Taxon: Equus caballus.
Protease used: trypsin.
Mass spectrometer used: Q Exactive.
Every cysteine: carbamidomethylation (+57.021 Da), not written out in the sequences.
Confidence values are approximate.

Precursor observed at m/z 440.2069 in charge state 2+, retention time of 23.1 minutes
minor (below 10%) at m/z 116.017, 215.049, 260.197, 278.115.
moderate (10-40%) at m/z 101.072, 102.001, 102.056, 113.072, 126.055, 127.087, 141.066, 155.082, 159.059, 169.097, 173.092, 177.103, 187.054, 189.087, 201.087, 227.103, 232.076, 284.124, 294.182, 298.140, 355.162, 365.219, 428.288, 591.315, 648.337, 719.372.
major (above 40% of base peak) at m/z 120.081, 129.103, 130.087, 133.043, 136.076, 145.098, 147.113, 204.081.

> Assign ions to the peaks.
y1	147.113
y2	294.182
y3	365.219
y5	591.315
y6	648.337
y7	719.372
b2	232.076
y1-H2O	129.103
y1-NH3	130.087
a1	133.043
a2	204.081
int(GP-CO)	127.087
int(GP)	155.082
int(EA-CO)	173.092
int(EA)	201.087
int(PE)	227.103
int(GPE)	284.124
int(PEA)	298.140
int(AGPE)	355.162
imm(E)	102.056
imm(F)	120.081

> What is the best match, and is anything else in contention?
CAGPEAFK
Posterior probability: 99%
Alternative assignments: nothing close